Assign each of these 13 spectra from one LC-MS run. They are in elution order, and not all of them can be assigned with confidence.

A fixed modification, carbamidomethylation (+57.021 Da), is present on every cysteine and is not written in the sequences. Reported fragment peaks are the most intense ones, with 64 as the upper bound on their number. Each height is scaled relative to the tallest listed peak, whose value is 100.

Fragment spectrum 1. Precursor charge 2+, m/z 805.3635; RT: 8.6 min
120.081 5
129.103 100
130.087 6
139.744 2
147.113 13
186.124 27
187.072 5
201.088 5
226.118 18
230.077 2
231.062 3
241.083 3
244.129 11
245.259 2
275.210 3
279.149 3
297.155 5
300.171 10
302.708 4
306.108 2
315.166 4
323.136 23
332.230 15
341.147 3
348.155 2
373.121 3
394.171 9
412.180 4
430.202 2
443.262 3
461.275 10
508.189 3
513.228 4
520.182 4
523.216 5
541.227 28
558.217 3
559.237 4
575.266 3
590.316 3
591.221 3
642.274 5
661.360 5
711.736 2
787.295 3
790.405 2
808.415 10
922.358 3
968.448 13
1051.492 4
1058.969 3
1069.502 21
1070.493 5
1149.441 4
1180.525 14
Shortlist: {"ADDKE[Dehydrated]TCFAEEGKK": 0.40, "ADD[Dehydrated]KETCFAEEGKK": 0.40, "ADDKET[Dehydrated]CFAEEGKK": 0.10}
Too few site-determining ions to place the modification firmly.
Marked peaks, assuming the first:
y1-H2O: 129.103
b5: 541.227
y9: 1069.502
y3: 332.230
y10: 1180.525
y8: 968.448
y1: 147.113
y4: 461.275
y7: 808.415
y1-NH3: 130.087
internal EGK-H2O: 297.155
y6: 661.360
b5-H2O: 523.216
b6: 642.274
b2: 187.072
imm. F: 120.081
y9-H2O: 1051.492
a5: 513.228
internal EGK: 315.166
b10: 1149.441
b4-H2O: 412.180
y4-H2O: 443.262
y5: 590.316
y2: 275.210
internal CFAE: 508.189
internal E[Dehydrated]TC: 373.121
y7-H2O: 790.405
b4: 430.202
internal FAE: 348.155

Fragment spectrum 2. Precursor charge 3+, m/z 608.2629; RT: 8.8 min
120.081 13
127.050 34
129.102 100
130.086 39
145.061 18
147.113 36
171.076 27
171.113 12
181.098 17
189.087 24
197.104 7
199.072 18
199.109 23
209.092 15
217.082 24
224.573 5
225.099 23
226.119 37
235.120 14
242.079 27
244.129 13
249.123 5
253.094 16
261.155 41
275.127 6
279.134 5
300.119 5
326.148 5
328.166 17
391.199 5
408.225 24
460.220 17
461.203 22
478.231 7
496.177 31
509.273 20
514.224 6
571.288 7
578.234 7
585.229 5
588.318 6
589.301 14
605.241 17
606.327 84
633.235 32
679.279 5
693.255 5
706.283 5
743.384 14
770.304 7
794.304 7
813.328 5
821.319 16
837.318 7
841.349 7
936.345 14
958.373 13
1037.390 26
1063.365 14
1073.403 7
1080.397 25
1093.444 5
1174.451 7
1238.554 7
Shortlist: {"[Carbamyl]-TDTSHHDQDHPTFNK": 0.75}
Marked peaks:
y1-H2O: 129.102
y5: 606.327
y2: 261.155
y1-NH3: 130.086
y1: 147.113
internal HDQD: 496.177
b2-H2O: 242.079
b9: 1080.397
y3: 408.225
y4: 509.273
b1: 145.061
internal PTFN: 460.220
y6: 743.384
b9-NH3: 1063.365
y5-NH3: 589.301
imm. F: 120.081
y2-NH3: 244.129
b7: 837.318
y10: 1238.554
y5-H2O: 588.318
y3-NH3: 391.199
internal TSH: 326.148
b5: 585.229

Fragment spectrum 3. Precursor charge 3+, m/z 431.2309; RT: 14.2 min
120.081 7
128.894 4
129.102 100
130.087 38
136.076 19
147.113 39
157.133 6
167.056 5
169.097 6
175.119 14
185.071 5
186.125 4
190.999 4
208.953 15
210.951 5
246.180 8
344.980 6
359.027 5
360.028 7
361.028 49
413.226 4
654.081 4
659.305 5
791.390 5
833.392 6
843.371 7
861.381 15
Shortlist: {"KKEGILADCEK picked at isotope +1": 0.30}
Marked peaks:
b2²⁺: 129.102
y1: 147.113
y1-NH3: 130.087

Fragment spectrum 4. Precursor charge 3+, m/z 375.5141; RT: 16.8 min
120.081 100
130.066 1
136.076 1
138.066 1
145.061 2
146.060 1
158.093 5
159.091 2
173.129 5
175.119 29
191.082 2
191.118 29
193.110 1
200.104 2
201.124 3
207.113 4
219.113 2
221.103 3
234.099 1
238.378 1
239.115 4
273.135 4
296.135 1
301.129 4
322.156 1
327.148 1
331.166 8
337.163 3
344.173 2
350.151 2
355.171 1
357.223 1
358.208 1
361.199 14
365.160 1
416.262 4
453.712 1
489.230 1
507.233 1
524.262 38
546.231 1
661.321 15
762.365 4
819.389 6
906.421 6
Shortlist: {"AFSGTHYWR": 0.99}
Marked peaks:
imm. F: 120.081
y3: 524.262
a2: 191.118
y1: 175.119
y4: 661.321
y2: 361.199
y4²⁺: 331.166
y6: 819.389
y7: 906.421
y1-NH3: 158.093
internal HY: 301.129
internal TH: 239.115
internal HY-CO: 273.135
y5: 762.365
internal TH-H2O: 221.103
y2-NH3: 344.173
imm. W: 159.091
b2: 219.113
internal YW: 350.151
internal SG: 145.061
internal GTH: 296.135
internal YW-CO: 322.156
y3-NH3: 507.233
y7²⁺: 453.712
imm. Y: 136.076

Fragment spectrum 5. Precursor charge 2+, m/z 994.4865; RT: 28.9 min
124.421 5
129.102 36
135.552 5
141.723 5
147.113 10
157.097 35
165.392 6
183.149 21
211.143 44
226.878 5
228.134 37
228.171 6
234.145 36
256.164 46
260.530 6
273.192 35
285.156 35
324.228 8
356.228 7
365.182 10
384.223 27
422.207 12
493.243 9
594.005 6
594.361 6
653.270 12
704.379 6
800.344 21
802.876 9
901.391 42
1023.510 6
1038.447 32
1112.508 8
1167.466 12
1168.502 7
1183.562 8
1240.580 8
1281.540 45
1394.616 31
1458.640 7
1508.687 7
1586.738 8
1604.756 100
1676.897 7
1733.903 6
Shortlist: {"VGVQPILNEHTFCAGMSK": 0.99}
Marked peaks:
y14: 1604.756
b3: 256.164
y11: 1281.540
internal PI: 211.143
y8: 901.391
internal VQ: 228.134
y2: 234.145
a2: 129.102
internal GVQ: 285.156
b2: 157.097
y9: 1038.447
y12: 1394.616
b4: 384.223
y7: 800.344
internal PI-CO: 183.149
y4: 422.207
y6: 653.270
y1: 147.113
y3: 365.182
y14²⁺: 802.876
y5: 493.243
y14-H2O: 1586.738
internal PIL: 324.228
a4: 356.228
b6: 594.361
a3: 228.171

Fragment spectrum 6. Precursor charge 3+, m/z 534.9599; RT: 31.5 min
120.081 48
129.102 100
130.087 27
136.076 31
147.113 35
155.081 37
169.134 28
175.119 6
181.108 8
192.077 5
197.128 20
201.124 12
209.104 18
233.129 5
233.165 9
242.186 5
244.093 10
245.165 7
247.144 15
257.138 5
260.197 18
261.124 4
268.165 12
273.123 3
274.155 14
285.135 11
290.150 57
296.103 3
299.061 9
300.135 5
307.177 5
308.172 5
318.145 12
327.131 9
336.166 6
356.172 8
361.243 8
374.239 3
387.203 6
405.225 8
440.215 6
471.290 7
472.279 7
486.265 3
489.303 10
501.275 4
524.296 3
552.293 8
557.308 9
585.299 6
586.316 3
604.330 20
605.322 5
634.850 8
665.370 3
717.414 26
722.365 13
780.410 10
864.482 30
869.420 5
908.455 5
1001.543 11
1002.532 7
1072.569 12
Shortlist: {"K[Carbamyl]YPVAHFIDQTLK": 0.50, "[Carbamyl]-KYPVAHFIDQTLK": 0.35}
Too few site-determining ions to place the modification firmly.
Marked peaks, assuming the first:
y1-H2O: 129.102
imm. F: 120.081
y1: 147.113
imm. Y: 136.076
y7: 864.482
internal PV-CO: 169.134
y1-NH3: 130.087
y6: 717.414
y5: 604.330
internal PV: 197.128
y2: 260.197
internal AH: 209.104
b6-NH3: 722.365
b2-NH3: 318.145
y9: 1072.569
internal PVA: 268.165
y8: 1001.543
internal HF: 285.135
internal DQ: 244.093
y4: 489.303
internal PVAH: 405.225
internal AHF: 356.172
internal PVAHF: 552.293
y3: 361.243
internal AH-CO: 181.108
y11²⁺: 634.850
y4-NH3: 472.279
y4-H2O: 471.290
b5-NH3: 585.299
internal YP-CO: 233.129
internal HF-CO: 257.138
y2-H2O: 242.186
internal VAH: 308.172
a2: 307.177
y8²⁺: 501.275
internal YP: 261.124

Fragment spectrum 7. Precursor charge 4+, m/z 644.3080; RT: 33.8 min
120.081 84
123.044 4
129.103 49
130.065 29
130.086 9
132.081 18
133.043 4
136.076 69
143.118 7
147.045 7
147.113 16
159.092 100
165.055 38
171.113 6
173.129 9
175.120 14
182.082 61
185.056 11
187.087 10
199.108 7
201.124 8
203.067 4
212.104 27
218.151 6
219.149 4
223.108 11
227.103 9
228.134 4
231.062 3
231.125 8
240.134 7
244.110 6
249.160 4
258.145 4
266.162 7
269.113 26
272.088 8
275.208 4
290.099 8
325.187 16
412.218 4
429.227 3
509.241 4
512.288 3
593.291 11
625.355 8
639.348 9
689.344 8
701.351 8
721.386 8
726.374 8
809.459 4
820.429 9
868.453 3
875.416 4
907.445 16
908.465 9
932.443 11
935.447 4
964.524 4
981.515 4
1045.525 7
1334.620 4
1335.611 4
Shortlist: {"KHYLM[Oxidation]WGLSSDFWGEKPNLSY": 0.95}
Marked peaks:
imm. W: 159.092
imm. F: 120.081
imm. Y: 136.076
y1: 182.082
internal PN: 212.104
y2: 269.113
internal PNL: 325.187
y8: 907.445
b7: 932.443
y5: 593.291
internal SD-H2O: 185.056
internal LS-CO: 173.129
internal SSD: 290.099
internal LS: 201.124
b5: 689.344
y6: 721.386
internal SSD-H2O: 272.088
b8: 1045.525
b2: 266.162
internal GL-CO: 143.118
internal EK-H2O: 240.134
internal GL: 171.113
internal WG: 244.110
internal NL: 228.134
b6: 875.416
b11: 1334.620
internal EK: 258.145
internal SD: 203.067
internal GEKP: 412.218
b3: 429.227

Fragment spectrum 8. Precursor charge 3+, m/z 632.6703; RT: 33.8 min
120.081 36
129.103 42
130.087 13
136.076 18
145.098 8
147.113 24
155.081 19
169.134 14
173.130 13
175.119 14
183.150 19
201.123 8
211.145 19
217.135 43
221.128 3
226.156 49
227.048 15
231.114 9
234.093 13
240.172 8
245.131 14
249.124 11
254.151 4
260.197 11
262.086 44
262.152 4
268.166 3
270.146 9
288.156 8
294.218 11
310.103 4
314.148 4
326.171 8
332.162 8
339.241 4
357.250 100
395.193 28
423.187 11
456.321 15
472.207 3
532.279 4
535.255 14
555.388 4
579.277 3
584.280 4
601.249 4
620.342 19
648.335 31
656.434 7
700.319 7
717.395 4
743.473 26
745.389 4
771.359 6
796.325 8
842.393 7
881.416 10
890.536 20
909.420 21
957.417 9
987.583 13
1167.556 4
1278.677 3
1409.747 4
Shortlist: {"TCPKPD[Dehydrated]DLPFSTVVPLK": 0.45, "TCPKPDD[Dehydrated]LPFSTVVPLK": 0.45}
Too few site-determining ions to place the modification firmly.
Marked peaks, assuming the first:
y3: 357.250
internal PK: 226.156
b2: 262.086
y1-H2O: 129.103
imm. F: 120.081
y12-NH3²⁺: 648.335
y7: 743.473
y1: 147.113
b8: 909.420
y8: 890.536
internal LP: 211.145
internal LP-CO: 183.150
y4: 456.321
internal PKPD[Dehydrated]D: 535.255
internal TV-CO: 173.130
y9: 987.583
a2: 234.093
y1-NH3: 130.087
y2: 260.197
internal PD[Dehydrated]DL: 423.187
a8: 881.416
internal STV-H2O: 270.146
b7: 796.325
internal TV: 201.123
internal PFS: 332.162
internal STV: 288.156
internal DLP: 326.171
y6: 656.434
internal PFSTV: 532.279
y3-H2O: 339.241
internal PD[Dehydrated]D: 310.103
y13: 1409.747
y5: 555.388
b5: 584.280
internal PFS-H2O: 314.148

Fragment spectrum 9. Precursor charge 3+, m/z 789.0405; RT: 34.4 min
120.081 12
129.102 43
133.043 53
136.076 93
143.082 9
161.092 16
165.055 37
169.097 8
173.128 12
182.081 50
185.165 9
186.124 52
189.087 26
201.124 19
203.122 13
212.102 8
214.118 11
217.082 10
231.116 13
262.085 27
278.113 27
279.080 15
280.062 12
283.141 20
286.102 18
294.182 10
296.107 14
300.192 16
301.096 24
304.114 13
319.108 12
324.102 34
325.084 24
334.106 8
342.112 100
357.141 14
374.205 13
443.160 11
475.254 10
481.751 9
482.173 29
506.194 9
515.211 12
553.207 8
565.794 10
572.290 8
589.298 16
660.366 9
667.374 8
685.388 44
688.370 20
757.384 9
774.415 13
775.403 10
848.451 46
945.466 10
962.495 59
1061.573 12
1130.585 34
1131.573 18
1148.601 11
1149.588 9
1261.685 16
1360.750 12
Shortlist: {"STGKPTLYNVSLVMSDTAGTCY": 0.98}
Marked peaks:
y2: 342.112
imm. Y: 136.076
b9: 962.495
imm. C(cam): 133.043
internal GK: 186.124
y1: 182.081
b8: 848.451
b7: 685.388
b11-H2O: 1130.585
y2-H2O: 324.102
y4-H2O: 482.173
internal YN: 278.113
internal TC: 262.085
b2: 189.087
internal GTC-H2O: 301.096
internal PTLYNV: 688.370
internal SL: 201.124
b11-NH3: 1131.573
internal SDT-H2O: 286.102
internal VSL: 300.192
a2: 161.092
internal PTLYN: 589.298
b12: 1261.685
internal SDT: 304.114
internal VM-CO: 203.122
b4: 374.205
internal VM: 231.116
b10: 1061.573
b13: 1360.750
internal SL-CO: 173.128
internal GTC: 319.108
b11: 1148.601
internal NV: 214.118
y3: 443.160
internal DT: 217.082
b11-H2O²⁺: 565.794
b9-NH3: 945.466
internal PTLY: 475.254
b9²⁺: 481.751
y5-H2O: 553.207
b7-H2O: 667.374
internal MSD: 334.106

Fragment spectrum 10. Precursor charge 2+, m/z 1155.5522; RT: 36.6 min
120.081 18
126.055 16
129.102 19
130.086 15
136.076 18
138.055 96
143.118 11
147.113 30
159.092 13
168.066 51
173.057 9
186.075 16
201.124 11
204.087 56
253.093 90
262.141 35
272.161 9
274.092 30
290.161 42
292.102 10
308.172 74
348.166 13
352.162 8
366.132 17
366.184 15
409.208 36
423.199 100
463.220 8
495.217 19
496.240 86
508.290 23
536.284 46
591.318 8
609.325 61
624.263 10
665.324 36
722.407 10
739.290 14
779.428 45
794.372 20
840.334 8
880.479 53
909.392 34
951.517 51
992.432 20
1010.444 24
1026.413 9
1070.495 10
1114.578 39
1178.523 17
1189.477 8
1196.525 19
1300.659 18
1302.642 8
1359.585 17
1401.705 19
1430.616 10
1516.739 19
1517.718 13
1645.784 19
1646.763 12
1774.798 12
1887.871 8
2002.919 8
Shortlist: {"AVHDLEEDTWYATGILSFDK": 0.99}
Marked peaks:
b4: 423.199
internal HD: 253.093
y4: 496.240
b3: 308.172
y5: 609.325
y8: 880.479
y9: 951.517
b5: 536.284
y7: 779.428
b3-H2O: 290.161
y10: 1114.578
y3: 409.208
b6: 665.324
y2: 262.141
b8: 909.392
y1: 147.113
b9: 1010.444
a5: 508.290
b9-H2O: 992.432
b7: 794.372
internal HDLE: 495.217
y12: 1401.705
y13: 1516.739
y1-H2O: 129.102
y14: 1645.784
b10: 1196.525
imm. Y: 136.076
imm. F: 120.081
y11: 1300.659
b10-H2O: 1178.523
b11: 1359.585
y1-NH3: 130.086
imm. W: 159.092
y15: 1774.798
a2: 143.118
internal LS: 201.124
y6: 722.407
b12: 1430.616
y18²⁺: 1070.495
internal TGI: 272.161
y17: 2002.919
internal VHD: 352.162
internal LSFD: 463.220
y5-H2O: 591.318

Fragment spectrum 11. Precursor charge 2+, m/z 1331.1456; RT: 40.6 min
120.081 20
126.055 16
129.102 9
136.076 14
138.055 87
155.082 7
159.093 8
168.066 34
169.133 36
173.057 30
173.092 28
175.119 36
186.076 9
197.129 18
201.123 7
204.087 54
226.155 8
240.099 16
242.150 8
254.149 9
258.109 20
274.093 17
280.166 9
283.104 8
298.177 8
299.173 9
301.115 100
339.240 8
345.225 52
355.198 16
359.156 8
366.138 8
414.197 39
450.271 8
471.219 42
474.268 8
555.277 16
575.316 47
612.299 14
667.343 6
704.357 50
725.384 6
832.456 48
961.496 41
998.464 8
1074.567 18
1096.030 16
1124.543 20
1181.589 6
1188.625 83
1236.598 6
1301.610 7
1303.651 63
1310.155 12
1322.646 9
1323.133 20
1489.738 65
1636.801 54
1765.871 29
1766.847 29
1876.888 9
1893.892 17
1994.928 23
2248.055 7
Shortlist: {"[Carbamyl]-EQLGPVTQEFWDNLEKETEGLR": 0.90}
Marked peaks:
b2: 301.115
y10: 1188.625
y12: 1489.738
y11: 1303.651
y13: 1636.801
y3: 345.225
y6: 704.357
y7: 832.456
y5: 575.316
b4: 471.219
y8: 961.496
b3: 414.197
internal PV-CO: 169.133
y1: 175.119
b1: 173.057
y14: 1765.871
y16: 1994.928
imm. F: 120.081
y19²⁺: 1124.543
internal QE: 258.109
internal PV: 197.129
y9: 1074.567
y15: 1893.892
internal PVTQE: 555.277
internal GPVT: 355.198
y18²⁺: 1096.030
internal QE-H2O: 240.099
internal QLG: 299.173
internal PVT-H2O: 280.166
internal GPV: 254.149
prec-NH3²⁺: 1322.646
y15-NH3: 1876.888
b2-H2O: 283.104
internal PVT: 298.177
y4: 474.268
internal QL: 242.150
imm. W: 159.093
internal TQE: 359.156
internal GP: 155.082
y19: 2248.055
internal VT: 201.123
y21-NH3²⁺: 1236.598
b6: 667.343

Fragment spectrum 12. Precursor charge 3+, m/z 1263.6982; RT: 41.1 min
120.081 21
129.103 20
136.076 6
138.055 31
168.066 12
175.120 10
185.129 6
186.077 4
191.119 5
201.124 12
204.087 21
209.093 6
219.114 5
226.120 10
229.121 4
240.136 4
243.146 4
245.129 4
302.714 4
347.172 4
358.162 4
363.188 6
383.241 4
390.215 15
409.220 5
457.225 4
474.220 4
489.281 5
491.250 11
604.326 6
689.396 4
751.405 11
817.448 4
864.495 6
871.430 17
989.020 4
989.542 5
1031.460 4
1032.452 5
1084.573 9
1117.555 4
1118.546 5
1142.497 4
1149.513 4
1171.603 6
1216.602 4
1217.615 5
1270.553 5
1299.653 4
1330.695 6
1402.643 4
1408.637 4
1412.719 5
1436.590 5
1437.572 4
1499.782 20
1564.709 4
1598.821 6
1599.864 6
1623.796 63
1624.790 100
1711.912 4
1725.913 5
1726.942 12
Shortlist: {"NKFVTVQATFGTQVVEKVVLVSLQSGYLFIQTDK picked at isotope +2": 0.95}
Marked peaks:
imm. F: 120.081
y1-H2O: 129.103
y13: 1499.782
b3: 390.215
y6: 751.405
y4: 491.250
b2-NH3: 226.120
y9: 1084.573
y14: 1598.821
imm. Y: 136.076
y10: 1171.603
y5: 604.326
y3: 363.188
y7: 864.495
y12: 1412.719
b4: 489.281
b9: 989.542
b7: 817.448
y11: 1299.653
b6: 689.396
b2: 243.146
y4-NH3: 474.220
y15: 1711.912

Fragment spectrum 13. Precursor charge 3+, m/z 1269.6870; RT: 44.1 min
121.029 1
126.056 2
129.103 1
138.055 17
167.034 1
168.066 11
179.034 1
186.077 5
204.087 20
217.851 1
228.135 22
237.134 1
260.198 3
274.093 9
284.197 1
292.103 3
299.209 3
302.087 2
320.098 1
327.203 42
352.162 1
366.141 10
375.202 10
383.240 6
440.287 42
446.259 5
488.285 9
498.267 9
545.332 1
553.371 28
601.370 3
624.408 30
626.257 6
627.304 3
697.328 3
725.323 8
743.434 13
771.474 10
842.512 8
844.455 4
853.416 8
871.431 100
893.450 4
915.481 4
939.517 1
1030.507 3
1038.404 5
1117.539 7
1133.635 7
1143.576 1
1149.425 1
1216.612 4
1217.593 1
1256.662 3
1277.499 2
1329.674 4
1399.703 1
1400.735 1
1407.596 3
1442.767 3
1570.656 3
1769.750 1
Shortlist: {"[Carbamyl]-AIFILNEANNLGLLDPNSVSLIILVSDGDPTVGELK": 0.40}
Marked peaks:
b2: 228.135
y7: 743.434
b3: 375.202
b4: 488.285
y11: 1117.539
y4: 446.259
b8: 915.481
b7: 844.455
y12: 1216.612
y13: 1329.674
b11: 1256.662
y14: 1442.767
y10: 1030.507
b5: 601.370
y2: 260.198
y5: 545.332
y1-H2O: 129.103
b10: 1143.576

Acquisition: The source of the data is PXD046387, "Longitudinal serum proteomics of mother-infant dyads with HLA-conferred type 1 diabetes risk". Biological source: Homo sapiens. The sample: material: serum; clinical group: HLA-conferred type 1 diabetes risk. Protease for the digest: trypsin. The mass spectrometer used was Q Exactive HF, with HCD as the fragmentation method.